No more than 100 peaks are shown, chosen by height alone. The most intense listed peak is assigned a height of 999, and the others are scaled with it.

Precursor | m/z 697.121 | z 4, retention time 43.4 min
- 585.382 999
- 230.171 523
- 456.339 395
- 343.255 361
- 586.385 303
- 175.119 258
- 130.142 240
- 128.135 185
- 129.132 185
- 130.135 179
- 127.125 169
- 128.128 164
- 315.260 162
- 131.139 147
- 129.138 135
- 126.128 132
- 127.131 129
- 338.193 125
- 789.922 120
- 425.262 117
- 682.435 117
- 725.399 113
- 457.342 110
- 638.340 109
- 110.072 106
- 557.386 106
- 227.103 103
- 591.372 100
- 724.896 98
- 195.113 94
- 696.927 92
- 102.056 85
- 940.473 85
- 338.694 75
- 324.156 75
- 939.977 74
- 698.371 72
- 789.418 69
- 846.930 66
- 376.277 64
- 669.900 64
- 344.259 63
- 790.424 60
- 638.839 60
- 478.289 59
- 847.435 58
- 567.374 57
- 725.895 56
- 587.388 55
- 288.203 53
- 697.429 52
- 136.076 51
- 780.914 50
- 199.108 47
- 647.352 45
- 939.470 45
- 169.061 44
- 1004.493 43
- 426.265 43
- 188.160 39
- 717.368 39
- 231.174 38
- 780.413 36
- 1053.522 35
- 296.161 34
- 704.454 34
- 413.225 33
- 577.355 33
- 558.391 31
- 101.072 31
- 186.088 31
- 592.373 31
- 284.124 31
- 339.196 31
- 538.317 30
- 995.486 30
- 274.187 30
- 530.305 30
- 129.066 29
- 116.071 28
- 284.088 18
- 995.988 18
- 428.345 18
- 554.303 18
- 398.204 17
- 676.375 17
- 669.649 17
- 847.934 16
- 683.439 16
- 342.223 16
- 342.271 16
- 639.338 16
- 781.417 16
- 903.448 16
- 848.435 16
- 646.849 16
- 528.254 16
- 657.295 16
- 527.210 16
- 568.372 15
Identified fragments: y1 175.119 | y2 288.203 | y3 425.262 | y4 554.303 | y5 717.368 | y7 2+ 646.849 | y9 2+ 724.896 | y10 2+ 789.418 | y11 2+ 846.930 | y13 2+ 939.470 | b1 343.255 | b2 456.339 | b3 585.382 | b4 682.435 | y7-NH3 2+ 638.340 | y10-H2O 2+ 780.413 | y14-NH3 2+ 995.486 | b3-H2O 567.374 | a1 315.260 | a2 428.345 | a3 557.386 | int. GQ 186.088 | int. PP 195.113 | int. EP-CO 199.108 | int. EP 227.103 | int. PEG 284.124 | int. EPP 324.156 | int. PEGQD 527.210 | imm. Q 101.072 | imm. E 102.056 | imm. H 110.072 | imm. Y 136.076 | intact tag 230.171 | tag reporter 126.128 | tag reporter 127.125 | tag reporter 127.131 | tag reporter 128.128 | tag reporter 128.135 | tag reporter 129.132 | tag reporter 129.138 | tag reporter 130.135 | tag reporter 130.142 | tag reporter 131.139 | intact tag isotope 231.174 | b1 isotope 344.259 | y3 isotope 426.265 | b2 isotope 457.342 | a3 isotope 558.391 | b3-H2O isotope 568.372 | b3 isotope 586.385 | b3 2nd isotope 587.388 | y7-NH3 2+ isotope 638.839 | y7-NH3 2+ 2nd isotope 639.338 | b4 isotope 683.439 | y9 2+ isotope 725.399 | y9 2+ 2nd isotope 725.895 | y10-H2O 2+ isotope 780.914 | y10-H2O 2+ 2nd isotope 781.417 | y10 2+ isotope 789.922 | y10 2+ 2nd isotope 790.424 | y11 2+ isotope 847.435 | y11 2+ 2nd isotope 847.934 | y11 2+ 3rd isotope 848.435 | y13 2+ isotope 939.977 | y13 2+ 2nd isotope 940.473 | y14-NH3 2+ isotope 995.988
Candidate sequences:
1. [TMT6plex]-ILEPPEGQDEGVW[Dioxidation]K[TMT6plex]YEHLR (probable)
Molecular formula: C120[13C]8H195N29[15N]2O38; Cleavages seen: 14 of 18; Source protein: MOB-like protein phocein (Mob4, Q6PEB6); Taxon: Mus musculus; Order not fixed by the main ion series: P5-E6, G7-Q8, G11-V12, W13-K14

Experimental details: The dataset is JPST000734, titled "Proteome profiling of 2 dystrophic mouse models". Organism: Mus musculus. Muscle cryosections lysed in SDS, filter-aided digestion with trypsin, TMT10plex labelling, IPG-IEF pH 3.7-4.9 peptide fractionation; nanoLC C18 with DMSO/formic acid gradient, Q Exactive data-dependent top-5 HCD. Cleavage enzyme: trypsin. How were the spectra acquired? On Q Exactive, using HCD.